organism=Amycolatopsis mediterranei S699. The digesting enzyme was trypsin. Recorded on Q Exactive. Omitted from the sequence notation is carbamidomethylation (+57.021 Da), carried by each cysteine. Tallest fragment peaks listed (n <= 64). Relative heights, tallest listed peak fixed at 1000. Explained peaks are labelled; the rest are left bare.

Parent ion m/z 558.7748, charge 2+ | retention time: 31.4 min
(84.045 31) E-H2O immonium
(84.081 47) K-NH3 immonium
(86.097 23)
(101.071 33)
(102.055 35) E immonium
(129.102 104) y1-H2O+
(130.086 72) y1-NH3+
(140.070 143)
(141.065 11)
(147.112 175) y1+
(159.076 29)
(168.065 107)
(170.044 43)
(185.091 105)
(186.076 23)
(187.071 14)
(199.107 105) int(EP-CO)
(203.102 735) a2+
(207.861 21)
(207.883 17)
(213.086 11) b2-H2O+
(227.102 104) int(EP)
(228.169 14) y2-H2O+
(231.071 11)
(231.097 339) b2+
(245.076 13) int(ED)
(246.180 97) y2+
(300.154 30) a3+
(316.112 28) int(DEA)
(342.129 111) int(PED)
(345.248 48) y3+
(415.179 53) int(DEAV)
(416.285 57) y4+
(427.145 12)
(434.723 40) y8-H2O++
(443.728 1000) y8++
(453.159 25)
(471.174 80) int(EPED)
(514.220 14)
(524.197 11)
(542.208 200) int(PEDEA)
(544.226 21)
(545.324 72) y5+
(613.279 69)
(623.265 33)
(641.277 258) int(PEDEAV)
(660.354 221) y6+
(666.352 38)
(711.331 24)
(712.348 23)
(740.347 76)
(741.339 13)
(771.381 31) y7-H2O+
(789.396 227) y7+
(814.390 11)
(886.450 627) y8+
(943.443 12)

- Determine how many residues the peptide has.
  10 residues.

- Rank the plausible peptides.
  TEPEDEAVVK
Assignment confidence: almost certain, 99%